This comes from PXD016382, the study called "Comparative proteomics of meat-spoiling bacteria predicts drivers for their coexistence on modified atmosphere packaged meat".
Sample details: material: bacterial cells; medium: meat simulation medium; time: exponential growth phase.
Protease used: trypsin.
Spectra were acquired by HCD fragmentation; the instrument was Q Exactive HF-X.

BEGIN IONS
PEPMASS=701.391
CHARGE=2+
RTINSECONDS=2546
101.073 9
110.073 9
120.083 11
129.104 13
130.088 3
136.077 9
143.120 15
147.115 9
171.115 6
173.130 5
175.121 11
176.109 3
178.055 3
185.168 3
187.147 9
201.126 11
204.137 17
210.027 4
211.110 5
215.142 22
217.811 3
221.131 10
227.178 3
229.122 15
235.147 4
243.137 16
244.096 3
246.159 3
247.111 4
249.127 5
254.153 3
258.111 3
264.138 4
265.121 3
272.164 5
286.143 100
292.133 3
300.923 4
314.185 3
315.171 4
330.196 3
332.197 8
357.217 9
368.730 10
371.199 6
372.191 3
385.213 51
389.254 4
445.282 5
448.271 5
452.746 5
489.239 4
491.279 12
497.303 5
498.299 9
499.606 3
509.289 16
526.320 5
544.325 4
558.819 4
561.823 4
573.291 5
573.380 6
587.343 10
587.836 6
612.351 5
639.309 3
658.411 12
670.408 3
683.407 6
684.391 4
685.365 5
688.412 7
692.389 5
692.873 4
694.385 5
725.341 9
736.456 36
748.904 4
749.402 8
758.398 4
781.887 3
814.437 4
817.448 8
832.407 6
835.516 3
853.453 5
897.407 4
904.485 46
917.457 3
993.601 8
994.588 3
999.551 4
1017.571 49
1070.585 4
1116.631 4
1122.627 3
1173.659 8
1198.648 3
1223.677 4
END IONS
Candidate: [Formyl]-TVGVISEDKIQGK
Probability correct: 0.75
Other candidates: T[Formyl]VGVISEDKIQGK (prob. 0.15)
Organism: Leuconostoc gelidum
Ion assignments for the first candidate: y1 147.115, y2 204.137, y3 332.197, y4 445.282, y5 573.380, y6 688.412, y7 817.448, y8 904.485, y8 2+ 452.746, y9 1017.571, y9 2+ 509.289, y10 1116.631, y10 2+ 558.819, y11 1173.659, b2 229.122, b3 286.143, b4 385.213, b5 498.299, b10 1070.585, b11 1198.648, y1-H2O 129.104, y1-NH3 130.088, y3-H2O 314.185, y3-NH3 315.171, y9-H2O 999.551, b2-H2O 211.110, a2 201.126, a4 357.217, prec-H2O 2+ 692.389, prec-NH3 2+ 692.873, imm. Q 101.073